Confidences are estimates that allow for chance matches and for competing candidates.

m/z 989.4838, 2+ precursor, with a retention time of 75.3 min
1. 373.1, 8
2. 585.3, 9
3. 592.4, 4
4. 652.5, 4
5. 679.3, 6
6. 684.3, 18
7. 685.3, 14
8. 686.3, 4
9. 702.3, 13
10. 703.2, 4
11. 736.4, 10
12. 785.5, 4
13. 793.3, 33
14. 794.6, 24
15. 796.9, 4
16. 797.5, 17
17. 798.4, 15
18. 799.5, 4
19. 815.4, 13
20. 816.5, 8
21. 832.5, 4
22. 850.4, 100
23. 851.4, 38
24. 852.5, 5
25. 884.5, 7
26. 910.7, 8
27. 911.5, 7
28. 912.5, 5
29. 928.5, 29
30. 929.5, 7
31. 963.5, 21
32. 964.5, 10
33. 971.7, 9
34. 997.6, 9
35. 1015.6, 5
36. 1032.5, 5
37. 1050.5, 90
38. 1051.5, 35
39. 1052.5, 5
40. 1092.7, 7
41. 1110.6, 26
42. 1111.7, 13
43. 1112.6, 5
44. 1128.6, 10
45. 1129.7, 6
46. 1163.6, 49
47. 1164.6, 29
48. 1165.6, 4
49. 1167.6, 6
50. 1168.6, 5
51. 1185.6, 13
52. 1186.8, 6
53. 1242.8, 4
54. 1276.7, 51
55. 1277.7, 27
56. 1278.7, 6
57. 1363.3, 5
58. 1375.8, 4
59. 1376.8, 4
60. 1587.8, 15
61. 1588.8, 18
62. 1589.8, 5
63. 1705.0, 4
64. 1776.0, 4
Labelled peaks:
ion	m/z
y6	592.4
y7	679.3
y8	736.4
y9	793.3
y10	850.4
y11	963.5
y12	1050.5
y13	1163.6
y14	1276.7
y15	1375.8
y17	1587.8
b6	702.3
b7	815.4
b8	928.5
b9	1015.6
b10	1128.6
b11	1185.6
b12	1242.8
b16	1588.8
y10-H2O	832.5
y12-H2O	1032.5
y17-H2O++	785.5
b5-H2O	585.3
b6-H2O	684.3
b7-H2O	797.5
b9-H2O	997.6
b10-H2O	1110.6
b11-H2O	1167.6
b6 M+1	703.2
b7 M+1	816.5
y10 M+1	851.4
b8 M+1	929.5
y11 M+1	964.5
y12 M+1	1051.5
b10-H2O M+1	1111.7
b10 M+1	1129.7
y13 M+1	1164.6
b11 M+1	1186.8
y14 M+1	1277.7
y15 M+1	1376.8
b16 M+1	1589.8
Best hit: EFNPDVIISIGGGSAMDAGK
Confidence: almost certain
Modified residues: none
Chemical formula: C85H136N22O30S
Theoretical neutral mass: 1976.9513 Da
Intensity explained: 83%
Cleavages seen: 12 of 19
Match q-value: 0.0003
Taxon: Clostridioides difficile
Observed mass: 1976.953 Da
Residues the ladder does not order: E1-N3, P4-D5, A15-M16, D17-K20

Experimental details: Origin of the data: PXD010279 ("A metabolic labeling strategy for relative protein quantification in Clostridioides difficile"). The sample derives from Clostridioides difficile 630. Experimental condition: strain: 630Δerm; material: cells; extract: cytosolic protein fraction; medium: brain heart infusion (BHI) complex medium; time: late exponential phase; internal standard: 15N-labelled cells grown on 15N-CDCM. Proteolysis was carried out with trypsin. Run on LTQ Orbitrap Velos, fragmented with CID. Low-resolution MS/MS; allow 0.5 m/z on fragment masses.